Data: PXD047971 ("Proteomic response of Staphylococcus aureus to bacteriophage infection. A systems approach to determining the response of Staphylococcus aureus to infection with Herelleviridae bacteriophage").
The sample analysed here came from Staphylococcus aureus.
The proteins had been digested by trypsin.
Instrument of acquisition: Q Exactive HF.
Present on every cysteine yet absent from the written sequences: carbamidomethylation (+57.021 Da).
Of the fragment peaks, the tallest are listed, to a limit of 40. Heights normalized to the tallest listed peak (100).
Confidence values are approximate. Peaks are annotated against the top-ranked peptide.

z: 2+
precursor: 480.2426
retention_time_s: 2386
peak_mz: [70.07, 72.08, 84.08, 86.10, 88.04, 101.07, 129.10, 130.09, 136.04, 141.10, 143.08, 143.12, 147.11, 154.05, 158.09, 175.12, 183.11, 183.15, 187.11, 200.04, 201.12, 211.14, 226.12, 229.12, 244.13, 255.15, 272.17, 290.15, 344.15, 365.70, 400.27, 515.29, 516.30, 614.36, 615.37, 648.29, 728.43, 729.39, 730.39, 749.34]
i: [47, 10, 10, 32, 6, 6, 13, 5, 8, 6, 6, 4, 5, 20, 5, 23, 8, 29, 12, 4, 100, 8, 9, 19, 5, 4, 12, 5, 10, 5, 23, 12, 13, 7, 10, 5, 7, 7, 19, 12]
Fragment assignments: [(175.12, "y1 +R"), (290.15, "y2 +D"), (648.29, "y5 +TQE"), (749.34, "y6 +T"), (211.14, "b2 +PL"), (158.09, "y1-NH3"), (183.15, "a2"), (70.07, "P immonium"), (86.10, "L/I immonium"), (88.04, "D immonium"), (101.07, "Q immonium")]
Peptide call: PLTTQEDR - 0.70